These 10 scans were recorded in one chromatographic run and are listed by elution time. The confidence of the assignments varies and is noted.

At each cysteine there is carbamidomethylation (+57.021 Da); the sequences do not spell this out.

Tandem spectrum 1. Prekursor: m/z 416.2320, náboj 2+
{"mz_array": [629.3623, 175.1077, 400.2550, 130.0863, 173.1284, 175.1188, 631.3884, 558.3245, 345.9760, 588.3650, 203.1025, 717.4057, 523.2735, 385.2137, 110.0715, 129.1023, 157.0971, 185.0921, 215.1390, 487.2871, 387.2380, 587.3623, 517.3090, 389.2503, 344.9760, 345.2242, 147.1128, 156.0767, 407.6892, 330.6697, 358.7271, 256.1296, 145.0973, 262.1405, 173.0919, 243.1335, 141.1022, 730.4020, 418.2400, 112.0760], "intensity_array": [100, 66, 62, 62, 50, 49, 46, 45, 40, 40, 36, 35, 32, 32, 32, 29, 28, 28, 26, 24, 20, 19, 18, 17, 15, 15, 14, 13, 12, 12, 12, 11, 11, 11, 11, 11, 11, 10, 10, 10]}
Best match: TTAASPGVK (99%)
Calculated mass: 830.4498 Da
Mass error: -0.4 ppm
Residues the ladder does not order: P6-V8
Peak assignments:
ion	m/z
y1-H2O	129.1023
y1-NH3	130.0863
internal TA-CO	145.0973
y1	147.1128
internal GV	157.0971
internal TA	173.0919
a2	175.1077
b2-H2O	185.0921
b2	203.1025
b3-H2O	256.1296
y4	400.2550
y5	487.2871
y6	558.3245
y7	629.3623
y8	730.4020

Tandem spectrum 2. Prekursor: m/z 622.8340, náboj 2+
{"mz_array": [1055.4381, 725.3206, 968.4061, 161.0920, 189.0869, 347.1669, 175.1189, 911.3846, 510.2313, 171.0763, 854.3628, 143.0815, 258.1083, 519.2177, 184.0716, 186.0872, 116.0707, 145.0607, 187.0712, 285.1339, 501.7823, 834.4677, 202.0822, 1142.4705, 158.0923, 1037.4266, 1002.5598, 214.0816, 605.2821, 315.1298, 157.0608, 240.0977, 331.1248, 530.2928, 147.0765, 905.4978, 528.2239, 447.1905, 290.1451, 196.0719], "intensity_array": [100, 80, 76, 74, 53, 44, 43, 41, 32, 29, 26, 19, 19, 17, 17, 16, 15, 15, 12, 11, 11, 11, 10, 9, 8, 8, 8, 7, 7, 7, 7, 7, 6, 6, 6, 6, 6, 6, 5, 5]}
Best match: NAGPAGSTLK[GG]SK (65%) / NAGPAGSTLKSK[GG] (20%)
Too few site-determining ions to place the modification firmly.
Peak assignments under the best match:
ion	m/z
a2	158.0923
b2	186.0872
y9++	501.7823
y10++	530.2928
y7	834.4677
y8	905.4978
y9	1002.5598
Likely co-fragmented peptide: TSSGGETNYGDR/2 at m/z 622.26, with y1 175.1189, b2 189.0869, y2 290.1451, y3 347.1669, y4 510.2313, y6 725.3206, y7 854.3628, y8 911.3846, y9 968.4061, y10 1055.4381, y11 1142.4705

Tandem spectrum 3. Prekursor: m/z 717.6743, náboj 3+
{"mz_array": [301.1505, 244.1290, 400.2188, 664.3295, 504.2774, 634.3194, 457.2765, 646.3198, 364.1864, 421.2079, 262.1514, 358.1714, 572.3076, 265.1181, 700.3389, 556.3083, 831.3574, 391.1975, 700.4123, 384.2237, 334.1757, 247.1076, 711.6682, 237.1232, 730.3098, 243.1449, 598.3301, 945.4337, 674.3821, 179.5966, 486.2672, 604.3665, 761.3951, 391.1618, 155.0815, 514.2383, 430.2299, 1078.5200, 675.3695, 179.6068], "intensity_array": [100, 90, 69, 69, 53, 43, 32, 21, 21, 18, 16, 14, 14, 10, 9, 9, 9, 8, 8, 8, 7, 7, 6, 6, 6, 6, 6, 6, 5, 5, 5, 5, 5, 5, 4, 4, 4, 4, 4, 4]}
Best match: REQALYTSEK[GG]TSEHDSR (90%)
Calculated mass: 2149.9988 Da
Mass error: +1.0 ppm
Residues the ladder does not order: R1-L5, T7-E9, S12-E13, H14-D15, S16-R17
Peak assignments:
ion	m/z
y2	262.1514
y4	514.2383
b5	598.3301
p-H2O+++	711.6682
y6	730.3098
b6	761.3951
y7	831.3574
b15++	945.4337
b9	1078.5200

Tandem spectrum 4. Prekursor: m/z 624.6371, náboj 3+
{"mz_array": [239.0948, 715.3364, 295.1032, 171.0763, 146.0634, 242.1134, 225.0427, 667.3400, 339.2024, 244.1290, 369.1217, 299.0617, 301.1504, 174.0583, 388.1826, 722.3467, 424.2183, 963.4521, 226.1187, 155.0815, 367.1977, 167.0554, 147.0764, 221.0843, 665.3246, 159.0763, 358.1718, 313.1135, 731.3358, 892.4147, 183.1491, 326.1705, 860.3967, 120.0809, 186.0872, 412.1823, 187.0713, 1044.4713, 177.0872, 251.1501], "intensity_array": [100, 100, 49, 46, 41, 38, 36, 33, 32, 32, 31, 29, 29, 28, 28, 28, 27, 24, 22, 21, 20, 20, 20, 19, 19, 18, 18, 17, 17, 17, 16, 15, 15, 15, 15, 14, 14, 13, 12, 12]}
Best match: HLYTTDGQQLPNAEER (90%)
Calculated mass: 1870.8810 Da
Mass error: +4.5 ppm
Residues the ladder does not order: H1-L2, Y3-D6, G7-Q9, P11-R16
Peak assignments:
ion	m/z
b2	251.1501
y6++	358.1718
y6	715.3364
b6	731.3358
b9	1044.4713

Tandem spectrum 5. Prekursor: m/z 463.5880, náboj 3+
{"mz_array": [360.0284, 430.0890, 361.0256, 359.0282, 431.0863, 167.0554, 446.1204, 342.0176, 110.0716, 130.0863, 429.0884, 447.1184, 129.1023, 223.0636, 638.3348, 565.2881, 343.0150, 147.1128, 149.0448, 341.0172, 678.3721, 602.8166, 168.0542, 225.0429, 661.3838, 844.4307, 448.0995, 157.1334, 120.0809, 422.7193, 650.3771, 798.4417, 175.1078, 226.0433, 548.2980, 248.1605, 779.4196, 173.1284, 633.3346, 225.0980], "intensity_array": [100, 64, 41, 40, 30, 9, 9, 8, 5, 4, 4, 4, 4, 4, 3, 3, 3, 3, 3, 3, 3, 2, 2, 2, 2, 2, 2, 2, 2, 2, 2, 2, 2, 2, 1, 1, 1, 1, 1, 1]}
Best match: IAGFTTHLMK[GG]R (90%)
Calculated mass: 1387.7394 Da
Mass error: +2.0 ppm
Residues the ladder does not order: G3-T6, M9-R11
Peak assignments:
ion	m/z
immonium H	110.0716
immonium F	120.0809
a2	157.1334
y3	548.2980
y9++	602.8166
y10++	638.3348
y4	661.3838
y5	798.4417

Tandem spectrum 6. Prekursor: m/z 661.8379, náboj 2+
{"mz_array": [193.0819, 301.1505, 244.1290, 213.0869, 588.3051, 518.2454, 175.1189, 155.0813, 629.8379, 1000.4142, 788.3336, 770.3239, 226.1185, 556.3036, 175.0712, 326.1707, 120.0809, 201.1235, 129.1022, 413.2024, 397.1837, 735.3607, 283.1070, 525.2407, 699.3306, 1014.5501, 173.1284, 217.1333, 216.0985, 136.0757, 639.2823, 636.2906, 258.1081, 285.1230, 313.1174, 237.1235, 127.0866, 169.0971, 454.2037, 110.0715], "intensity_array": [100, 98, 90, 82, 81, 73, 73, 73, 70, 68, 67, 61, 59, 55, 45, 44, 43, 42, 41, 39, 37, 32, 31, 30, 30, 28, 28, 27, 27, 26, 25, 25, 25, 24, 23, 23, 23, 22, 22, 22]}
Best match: FPTK[GG]VQWM[Oxidation]R (90%)
Calculated mass: 1321.6601 Da
Mass error: +0.8 ppm
Residues the ladder does not order: F1-K4, Q6-M8
Peak assignments:
ion	m/z
immonium F	120.0809
y1	175.1189
a2	217.1333
b4	588.3051
p-CH4SO++	629.8379
y4	636.2906
y5	735.3607
y7-CH4SO	1014.5501

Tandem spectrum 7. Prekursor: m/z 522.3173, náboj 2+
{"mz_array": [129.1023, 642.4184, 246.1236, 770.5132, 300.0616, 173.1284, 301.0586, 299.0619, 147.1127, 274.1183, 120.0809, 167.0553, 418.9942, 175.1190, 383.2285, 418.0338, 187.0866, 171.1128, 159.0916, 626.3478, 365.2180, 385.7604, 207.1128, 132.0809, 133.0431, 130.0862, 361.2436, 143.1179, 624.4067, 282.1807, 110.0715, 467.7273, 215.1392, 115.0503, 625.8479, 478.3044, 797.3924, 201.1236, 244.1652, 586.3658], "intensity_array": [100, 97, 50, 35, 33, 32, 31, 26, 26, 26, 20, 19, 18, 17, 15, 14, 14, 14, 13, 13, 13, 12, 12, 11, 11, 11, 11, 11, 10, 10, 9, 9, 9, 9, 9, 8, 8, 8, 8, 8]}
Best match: SWKPAITIK (99%)
Calculated mass: 1042.6175 Da
Mass error: +2.4 ppm
Residues the ladder does not order: S1-W2, P4-I6, T7-I8
Peak assignments:
ion	m/z
y1-H2O	129.1023
y1-NH3	130.0862
y1	147.1127
immonium W	159.0916
a2	246.1236
b2	274.1183
internal PAI	282.1807
y3	361.2436
internal PAIT	383.2285
y7++	385.7604
y6-H2O	624.4067
y6	642.4184
y7	770.5132

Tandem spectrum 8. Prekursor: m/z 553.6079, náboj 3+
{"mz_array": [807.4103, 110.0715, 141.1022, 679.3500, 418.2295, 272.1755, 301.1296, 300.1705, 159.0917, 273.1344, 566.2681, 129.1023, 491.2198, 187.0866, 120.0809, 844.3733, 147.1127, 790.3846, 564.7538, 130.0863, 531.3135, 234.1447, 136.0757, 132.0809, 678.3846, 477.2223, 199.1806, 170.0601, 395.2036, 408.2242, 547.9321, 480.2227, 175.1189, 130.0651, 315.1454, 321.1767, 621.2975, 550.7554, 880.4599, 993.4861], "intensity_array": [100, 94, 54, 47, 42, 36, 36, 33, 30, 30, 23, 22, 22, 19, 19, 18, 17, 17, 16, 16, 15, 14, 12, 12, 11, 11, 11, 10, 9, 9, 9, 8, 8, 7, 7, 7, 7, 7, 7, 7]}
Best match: HYGWSVNHFLPSSK (99%)
Calculated mass: 1657.8001 Da
Mass error: +1.1 ppm
Residues the ladder does not order: H1-Y2, G3-N7
Peak assignments:
ion	m/z
immonium H	110.0715
immonium F	120.0809
y1-H2O	129.1023
y1-NH3	130.0863
immonium Y	136.0757
y1	147.1127
immonium W	159.0917
y2	234.1447
a2	273.1344
b2	301.1296
y3	321.1767
y7++	408.2242
y4	418.2295
b8++	491.2198
y5	531.3135
p-NH3+++	547.9321
b9++	564.7538
b10++	621.2975
y6	678.3846
b7	844.3733
Likely co-fragmented peptide: LWQLNNYR/2 at m/z 553.79, with y1 175.1189, b2 300.1705, y4 566.2681, y5 679.3500, y6 807.4103, y7 993.4861

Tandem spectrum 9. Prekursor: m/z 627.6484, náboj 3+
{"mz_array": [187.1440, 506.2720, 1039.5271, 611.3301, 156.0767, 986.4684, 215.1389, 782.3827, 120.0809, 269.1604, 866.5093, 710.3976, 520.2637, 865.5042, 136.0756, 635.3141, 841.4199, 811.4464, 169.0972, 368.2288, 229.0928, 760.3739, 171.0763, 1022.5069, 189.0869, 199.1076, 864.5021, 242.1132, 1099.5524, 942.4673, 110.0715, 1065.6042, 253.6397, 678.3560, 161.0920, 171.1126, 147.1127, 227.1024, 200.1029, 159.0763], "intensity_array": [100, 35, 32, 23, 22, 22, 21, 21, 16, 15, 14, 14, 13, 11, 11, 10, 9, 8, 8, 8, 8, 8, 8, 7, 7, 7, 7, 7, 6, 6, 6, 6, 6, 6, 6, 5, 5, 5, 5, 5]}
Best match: TGNYRPAPEIFEPFSR (90%)
Calculated mass: 1879.9217 Da
Mass error: +0.9 ppm
Residues the ladder does not order: T1-G2, N3-A7, P8-E9, P13-R16
Peak assignments:
ion	m/z
immonium F	120.0809
immonium Y	136.0756
b2	159.0763
y4++	253.6397
y4	506.2720
y5	635.3141
b7	760.3739
y6	782.3827
b9	986.4684
b10	1099.5524

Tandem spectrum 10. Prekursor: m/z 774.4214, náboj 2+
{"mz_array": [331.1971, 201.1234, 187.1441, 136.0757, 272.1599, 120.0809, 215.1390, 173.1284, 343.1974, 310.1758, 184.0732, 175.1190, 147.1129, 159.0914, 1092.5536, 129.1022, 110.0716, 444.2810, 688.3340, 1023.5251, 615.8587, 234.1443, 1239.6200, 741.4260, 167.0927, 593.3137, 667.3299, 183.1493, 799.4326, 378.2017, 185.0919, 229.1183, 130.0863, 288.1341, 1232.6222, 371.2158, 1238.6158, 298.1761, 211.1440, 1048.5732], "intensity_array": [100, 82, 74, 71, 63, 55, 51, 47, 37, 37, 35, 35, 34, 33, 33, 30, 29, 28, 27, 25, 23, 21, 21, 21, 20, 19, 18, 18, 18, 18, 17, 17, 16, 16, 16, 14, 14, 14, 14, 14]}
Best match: SLAAIEQDYLLPSK (99%)
Calculated mass: 1546.8243 Da
Mass error: +2.6 ppm
Residues the ladder does not order: S1-L2, E6-L10
Peak assignments:
ion	m/z
y1-H2O	129.1022
y1-NH3	130.0863
immonium Y	136.0757
y1	147.1129
a2	173.1284
internal LP-CO	183.1493
internal PS	185.0919
b2	201.1234
internal LP	211.1440
y2	234.1443
b3	272.1599
internal LPS	298.1761
y3	331.1971
b4	343.1974
y4	444.2810
y9	1092.5536

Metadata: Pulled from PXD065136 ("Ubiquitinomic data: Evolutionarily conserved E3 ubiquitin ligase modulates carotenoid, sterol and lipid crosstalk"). Origin (species): Phaffia rhodozyma. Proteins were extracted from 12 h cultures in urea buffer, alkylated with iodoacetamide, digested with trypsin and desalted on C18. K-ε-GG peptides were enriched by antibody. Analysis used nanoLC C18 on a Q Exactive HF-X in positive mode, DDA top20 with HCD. Conditions of this sample: strain: CBS 6938; genotype: wild type; material: cells; time: 12 h culture; extract: K-ε-GG ubiquitin remnant peptide enrichment. Proteolysis was carried out with trypsin. Peptides were fragmented with HCD and the spectra were recorded on Q Exactive HF-X.